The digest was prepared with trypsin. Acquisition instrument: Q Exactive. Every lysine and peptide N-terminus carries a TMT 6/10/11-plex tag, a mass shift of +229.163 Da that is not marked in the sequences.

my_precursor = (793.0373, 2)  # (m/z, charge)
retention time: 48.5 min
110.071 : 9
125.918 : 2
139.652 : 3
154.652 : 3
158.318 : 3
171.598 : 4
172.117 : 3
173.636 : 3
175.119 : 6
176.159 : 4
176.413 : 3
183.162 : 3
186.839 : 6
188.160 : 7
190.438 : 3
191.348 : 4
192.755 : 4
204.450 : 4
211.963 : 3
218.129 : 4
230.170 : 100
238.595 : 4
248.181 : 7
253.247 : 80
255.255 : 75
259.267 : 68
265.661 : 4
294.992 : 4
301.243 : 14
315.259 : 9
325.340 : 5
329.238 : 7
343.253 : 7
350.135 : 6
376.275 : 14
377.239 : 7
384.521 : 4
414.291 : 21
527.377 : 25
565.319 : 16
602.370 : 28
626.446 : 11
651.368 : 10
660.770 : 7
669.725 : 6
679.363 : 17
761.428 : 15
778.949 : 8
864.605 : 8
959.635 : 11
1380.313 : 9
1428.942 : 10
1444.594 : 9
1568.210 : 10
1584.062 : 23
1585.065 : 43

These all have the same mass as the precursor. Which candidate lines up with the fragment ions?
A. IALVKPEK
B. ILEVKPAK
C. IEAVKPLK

Pick A, IALVKPEK.

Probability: 0.98
Assigned peaks:
376.28: y1
602.37: y3
959.64: y4
343.25: b1
414.29: b2
527.38: b3
626.45: b4
315.26: a1
1585.07: prec
230.17: tag ion